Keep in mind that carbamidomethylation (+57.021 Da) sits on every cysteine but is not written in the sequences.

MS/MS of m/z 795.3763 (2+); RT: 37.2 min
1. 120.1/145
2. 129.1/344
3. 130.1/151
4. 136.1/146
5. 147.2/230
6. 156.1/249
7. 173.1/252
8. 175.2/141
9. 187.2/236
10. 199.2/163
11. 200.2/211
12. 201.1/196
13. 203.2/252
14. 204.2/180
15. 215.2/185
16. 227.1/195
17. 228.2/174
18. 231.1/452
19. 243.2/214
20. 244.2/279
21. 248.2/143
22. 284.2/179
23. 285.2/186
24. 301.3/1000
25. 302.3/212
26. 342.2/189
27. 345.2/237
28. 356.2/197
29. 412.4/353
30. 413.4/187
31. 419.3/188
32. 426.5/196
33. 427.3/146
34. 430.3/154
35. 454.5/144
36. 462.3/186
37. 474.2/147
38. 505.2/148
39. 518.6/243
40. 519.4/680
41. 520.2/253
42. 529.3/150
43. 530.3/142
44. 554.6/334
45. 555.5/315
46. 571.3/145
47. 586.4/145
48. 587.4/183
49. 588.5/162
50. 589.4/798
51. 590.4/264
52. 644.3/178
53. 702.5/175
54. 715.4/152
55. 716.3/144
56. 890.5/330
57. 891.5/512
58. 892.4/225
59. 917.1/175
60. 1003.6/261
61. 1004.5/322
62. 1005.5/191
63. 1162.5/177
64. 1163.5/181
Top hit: TEINQLCSDVEPGK 99%
Modifications: only the fixed ones | Calculated monoisotopic mass: 1588.7403 Da | Precursor error: -1.4 ppm | Intensity explained: 30% | Bonds covered: 9 of 13 | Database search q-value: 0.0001 | Protein match: Golgi apparatus protein 1 (A0A913YS66) | Position in protein: 1007-1020 | Species: Exaiptasia diaphana | Residues whose order the peaks leave open: T1-E2, I3-Q5, C7-S8
Interpreted peaks:
1. 120.1/145 "none"
2. 129.1/344 "y1-H2O"
3. 130.1/151 "none"
4. 136.1/146 "none"
5. 147.2/230 "y1"
6. 156.1/249 "none"
7. 173.1/252 "none"
8. 175.2/141 "none"
9. 187.2/236 "y2-NH3"
10. 199.2/163 "none"
11. 200.2/211 "none"
12. 201.1/196 "none"
13. 203.2/252 "a2"
14. 204.2/180 "y2"
15. 215.2/185 "none"
16. 227.1/195 "none"
17. 228.2/174 "none"
18. 231.1/452 "b2"
19. 243.2/214 "none"
20. 244.2/279 "none"
21. 248.2/143 "none"
22. 284.2/179 "none"
23. 285.2/186 "none"
24. 301.3/1000 "y3"
25. 302.3/212 "none"
26. 342.2/189 "none"
27. 345.2/237 "none"
28. 356.2/197 "none"
29. 412.4/353 "none"
30. 413.4/187 "none"
31. 419.3/188 "none"
32. 426.5/196 "none"
33. 427.3/146 "none"
34. 430.3/154 "y4"
35. 454.5/144 "none"
36. 462.3/186 "none"
37. 474.2/147 "none"
38. 505.2/148 "none"
39. 518.6/243 "none"
40. 519.4/680 "none"
41. 520.2/253 "none"
42. 529.3/150 "y5"
43. 530.3/142 "none"
44. 554.6/334 "none"
45. 555.5/315 "none"
46. 571.3/145 "none"
47. 586.4/145 "b5"
48. 587.4/183 "none"
49. 588.5/162 "none"
50. 589.4/798 "none"
51. 590.4/264 "none"
52. 644.3/178 "y6"
53. 702.5/175 "none"
54. 715.4/152 "none"
55. 716.3/144 "none"
56. 890.5/330 "none"
57. 891.5/512 "y8"
58. 892.4/225 "y8 13C"
59. 917.1/175 "none"
60. 1003.6/261 "none"
61. 1004.5/322 "y9"
62. 1005.5/191 "y9 13C"
63. 1162.5/177 "none"
64. 1163.5/181 "none"

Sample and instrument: The sample material stems from Exaiptasia diaphana. The sample: material: host tissue fraction (symbionts removed). The digesting enzyme was trypsin. The instrument was Orbitrap Fusion Lumos, and the fragmentation method was HCD. Fragment masses are of low resolution, good to about 0.5 m/z.